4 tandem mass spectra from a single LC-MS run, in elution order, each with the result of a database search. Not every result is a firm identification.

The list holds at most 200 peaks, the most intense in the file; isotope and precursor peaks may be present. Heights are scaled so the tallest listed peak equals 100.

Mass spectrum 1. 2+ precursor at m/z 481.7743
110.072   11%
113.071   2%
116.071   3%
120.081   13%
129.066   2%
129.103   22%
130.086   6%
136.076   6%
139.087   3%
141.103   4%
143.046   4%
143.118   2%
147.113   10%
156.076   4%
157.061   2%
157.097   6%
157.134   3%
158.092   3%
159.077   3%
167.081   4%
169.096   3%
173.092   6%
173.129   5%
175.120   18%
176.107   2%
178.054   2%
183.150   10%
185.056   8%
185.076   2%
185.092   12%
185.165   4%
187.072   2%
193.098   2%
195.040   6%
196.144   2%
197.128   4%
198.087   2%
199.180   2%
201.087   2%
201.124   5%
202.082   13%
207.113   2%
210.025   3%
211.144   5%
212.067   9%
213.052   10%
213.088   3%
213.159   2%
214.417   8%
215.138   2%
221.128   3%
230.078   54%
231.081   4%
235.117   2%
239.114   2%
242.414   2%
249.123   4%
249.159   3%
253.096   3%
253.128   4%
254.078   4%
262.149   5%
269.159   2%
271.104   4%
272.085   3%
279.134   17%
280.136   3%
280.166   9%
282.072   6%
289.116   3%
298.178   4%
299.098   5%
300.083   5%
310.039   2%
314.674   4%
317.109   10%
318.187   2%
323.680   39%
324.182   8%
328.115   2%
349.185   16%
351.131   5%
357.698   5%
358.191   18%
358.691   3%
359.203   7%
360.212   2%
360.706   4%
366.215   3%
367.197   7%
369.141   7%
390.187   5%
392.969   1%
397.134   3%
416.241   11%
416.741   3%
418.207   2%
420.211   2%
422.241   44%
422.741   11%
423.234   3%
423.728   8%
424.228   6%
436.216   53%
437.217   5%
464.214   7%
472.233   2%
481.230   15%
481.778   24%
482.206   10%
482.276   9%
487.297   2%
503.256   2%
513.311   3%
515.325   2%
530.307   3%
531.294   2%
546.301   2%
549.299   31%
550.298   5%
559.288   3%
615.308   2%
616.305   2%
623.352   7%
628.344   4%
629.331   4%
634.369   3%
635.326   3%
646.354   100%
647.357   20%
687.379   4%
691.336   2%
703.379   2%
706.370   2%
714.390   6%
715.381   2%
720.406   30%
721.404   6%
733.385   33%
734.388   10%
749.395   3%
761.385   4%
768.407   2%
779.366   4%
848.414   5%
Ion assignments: 175.12 y1 +R, 262.15 y2 +S, 359.20 y3 +P, 487.30 y4 +K, 634.37 y5 +F, 201.12 b2 +LS, 158.09 y1-NH3, 173.13 a2, 481.78 parent++, 120.08 imm(F), 482.28 parent++ isotope
Top hit: LSQFKPSR
Confidence: 75%
Alternatives: another sequence or form [25%]

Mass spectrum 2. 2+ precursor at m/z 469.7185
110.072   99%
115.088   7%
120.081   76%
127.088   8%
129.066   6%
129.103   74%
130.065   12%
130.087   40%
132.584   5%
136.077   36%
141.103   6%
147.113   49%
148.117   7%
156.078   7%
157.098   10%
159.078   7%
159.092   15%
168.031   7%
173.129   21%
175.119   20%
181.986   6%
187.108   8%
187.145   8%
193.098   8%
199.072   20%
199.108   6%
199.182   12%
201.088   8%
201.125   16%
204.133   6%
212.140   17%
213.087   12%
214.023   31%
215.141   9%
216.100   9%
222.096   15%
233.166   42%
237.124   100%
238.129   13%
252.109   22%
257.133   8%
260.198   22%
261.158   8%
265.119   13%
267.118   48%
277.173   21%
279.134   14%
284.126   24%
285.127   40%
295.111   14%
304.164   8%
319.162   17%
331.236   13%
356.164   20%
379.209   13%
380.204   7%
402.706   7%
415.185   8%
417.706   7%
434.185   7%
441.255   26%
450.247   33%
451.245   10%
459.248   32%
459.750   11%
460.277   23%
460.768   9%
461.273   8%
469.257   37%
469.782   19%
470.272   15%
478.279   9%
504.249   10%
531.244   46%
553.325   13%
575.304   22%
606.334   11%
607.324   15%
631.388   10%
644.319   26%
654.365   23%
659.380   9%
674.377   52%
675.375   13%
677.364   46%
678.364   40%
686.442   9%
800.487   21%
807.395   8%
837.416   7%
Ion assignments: nothing assigned
Top hit: none found
Several fragments fit a peptide of similar m/z: HLLNEALK/2 at m/z 469.28, with 147.11 y1, 260.20 y2, 331.24 y3, 460.28 y4, 478.28 b4, 607.32 b5, 800.49 y7

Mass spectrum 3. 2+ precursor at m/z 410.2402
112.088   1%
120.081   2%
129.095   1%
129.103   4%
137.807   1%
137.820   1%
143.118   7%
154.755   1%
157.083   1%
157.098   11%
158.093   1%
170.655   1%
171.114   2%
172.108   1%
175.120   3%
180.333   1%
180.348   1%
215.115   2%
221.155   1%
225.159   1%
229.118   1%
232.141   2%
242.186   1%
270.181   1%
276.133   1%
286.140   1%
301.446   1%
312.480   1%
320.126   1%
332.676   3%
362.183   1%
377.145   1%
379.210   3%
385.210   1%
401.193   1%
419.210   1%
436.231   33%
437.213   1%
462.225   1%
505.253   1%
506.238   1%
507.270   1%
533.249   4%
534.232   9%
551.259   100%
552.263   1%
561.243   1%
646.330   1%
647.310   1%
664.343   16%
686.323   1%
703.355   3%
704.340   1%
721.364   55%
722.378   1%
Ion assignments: nothing assigned
Top hit: unidentified

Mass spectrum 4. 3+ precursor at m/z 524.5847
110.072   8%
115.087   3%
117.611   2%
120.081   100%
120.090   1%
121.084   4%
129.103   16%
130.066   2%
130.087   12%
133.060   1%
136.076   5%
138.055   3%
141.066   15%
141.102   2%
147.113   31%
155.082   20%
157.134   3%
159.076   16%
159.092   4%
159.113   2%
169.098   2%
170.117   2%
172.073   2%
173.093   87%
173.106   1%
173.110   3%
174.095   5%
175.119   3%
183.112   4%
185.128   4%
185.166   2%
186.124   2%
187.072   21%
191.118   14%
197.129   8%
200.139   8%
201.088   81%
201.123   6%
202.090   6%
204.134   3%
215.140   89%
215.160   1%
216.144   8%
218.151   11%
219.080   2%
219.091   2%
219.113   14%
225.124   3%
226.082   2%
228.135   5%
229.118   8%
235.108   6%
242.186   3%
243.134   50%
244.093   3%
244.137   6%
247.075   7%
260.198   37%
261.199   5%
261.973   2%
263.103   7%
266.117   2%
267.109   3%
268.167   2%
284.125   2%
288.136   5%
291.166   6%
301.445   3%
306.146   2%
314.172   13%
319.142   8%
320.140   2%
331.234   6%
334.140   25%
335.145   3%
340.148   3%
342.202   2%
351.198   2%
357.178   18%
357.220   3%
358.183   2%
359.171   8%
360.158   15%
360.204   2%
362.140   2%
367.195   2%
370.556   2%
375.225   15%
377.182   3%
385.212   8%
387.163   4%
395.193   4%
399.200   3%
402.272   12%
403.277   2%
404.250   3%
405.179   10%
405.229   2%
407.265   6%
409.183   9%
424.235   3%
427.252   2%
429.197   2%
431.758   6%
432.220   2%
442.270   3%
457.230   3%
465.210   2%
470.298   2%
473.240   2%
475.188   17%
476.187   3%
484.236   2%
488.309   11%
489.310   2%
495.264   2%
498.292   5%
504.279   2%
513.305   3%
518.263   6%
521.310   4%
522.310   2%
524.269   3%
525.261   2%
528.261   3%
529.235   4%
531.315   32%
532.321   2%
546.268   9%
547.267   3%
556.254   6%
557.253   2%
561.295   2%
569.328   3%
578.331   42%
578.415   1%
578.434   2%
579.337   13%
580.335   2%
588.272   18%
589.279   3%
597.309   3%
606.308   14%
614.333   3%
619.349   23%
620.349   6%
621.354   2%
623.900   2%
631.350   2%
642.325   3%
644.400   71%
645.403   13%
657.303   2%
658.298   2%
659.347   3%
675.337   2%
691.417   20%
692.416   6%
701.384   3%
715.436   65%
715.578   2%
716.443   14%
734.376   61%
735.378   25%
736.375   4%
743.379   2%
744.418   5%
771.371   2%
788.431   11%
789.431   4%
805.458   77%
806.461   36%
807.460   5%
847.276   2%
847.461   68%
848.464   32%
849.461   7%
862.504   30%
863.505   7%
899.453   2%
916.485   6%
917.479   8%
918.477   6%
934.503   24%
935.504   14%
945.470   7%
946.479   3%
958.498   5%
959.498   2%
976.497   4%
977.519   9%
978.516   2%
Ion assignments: nothing assigned
Top hit: not identified
Several fragments fit a peptide of similar m/z: AEIDMLDIK/2 at m/z 524.27, with 147.11 y1, 201.09 b2, 260.20 y2, 314.17 b3, 375.23 y3, 429.20 b4, 488.31 y4, 619.35 y5, 734.38 y6, 847.46 y7, 976.50 y8

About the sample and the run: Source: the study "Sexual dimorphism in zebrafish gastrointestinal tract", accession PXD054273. The analysed material came from Danio rerio. Conditions of this sample: material: gastrointestinal tract. Protein cleavage by trypsin. Spectra were recorded on Q Exactive HF using HCD fragmentation.